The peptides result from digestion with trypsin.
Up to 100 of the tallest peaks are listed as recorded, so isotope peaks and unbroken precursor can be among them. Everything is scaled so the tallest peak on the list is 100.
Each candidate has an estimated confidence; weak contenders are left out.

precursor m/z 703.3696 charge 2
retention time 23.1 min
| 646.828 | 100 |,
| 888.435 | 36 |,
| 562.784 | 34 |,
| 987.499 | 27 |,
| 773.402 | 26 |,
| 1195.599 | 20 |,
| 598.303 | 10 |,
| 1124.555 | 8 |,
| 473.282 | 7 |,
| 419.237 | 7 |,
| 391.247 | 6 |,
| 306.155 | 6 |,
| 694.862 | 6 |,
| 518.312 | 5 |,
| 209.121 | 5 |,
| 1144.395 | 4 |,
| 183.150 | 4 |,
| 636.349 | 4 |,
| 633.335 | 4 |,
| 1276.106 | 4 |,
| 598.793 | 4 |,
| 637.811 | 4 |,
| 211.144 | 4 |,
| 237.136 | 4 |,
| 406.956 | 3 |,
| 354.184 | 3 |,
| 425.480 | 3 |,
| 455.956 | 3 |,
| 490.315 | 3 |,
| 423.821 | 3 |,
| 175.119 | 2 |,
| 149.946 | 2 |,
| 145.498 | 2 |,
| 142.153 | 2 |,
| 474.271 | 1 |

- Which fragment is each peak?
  {"175.12": "y1 +R", "473.28": "y5", "636.35": "y6 +Y", "773.40": "y7 +H", "888.44": "y8 +D", "987.50": "y9 +V", "1124.56": "y10 +H", "562.78": "y10++", "1195.60": "y11 +A", "598.30": "y11++", "646.83": "y12++ +P", "211.14": "b2 +IP", "419.24": "b4 +AH", "518.31": "b5 +V", "633.34": "b6 +D", "183.15": "a2", "391.25": "a4", "490.32": "a5", "694.86": "parent-NH3++", "237.14": "internal HV", "306.16": "internal PAH"}

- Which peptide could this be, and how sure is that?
    IPAHVDHYGLGAR, probability 99%

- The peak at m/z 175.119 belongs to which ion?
  mz=175.119; ion=y1; description=the last residue (R), charge 1+

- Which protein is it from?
  SNF1-related protein kinase catalytic subunit alpha KIN11 (KIN11, P92958), residues 372 to 384 (shared; other genes: 1).

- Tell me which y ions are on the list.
  y1, y5, y6, y7, y8, y9, y10, y11 and y12.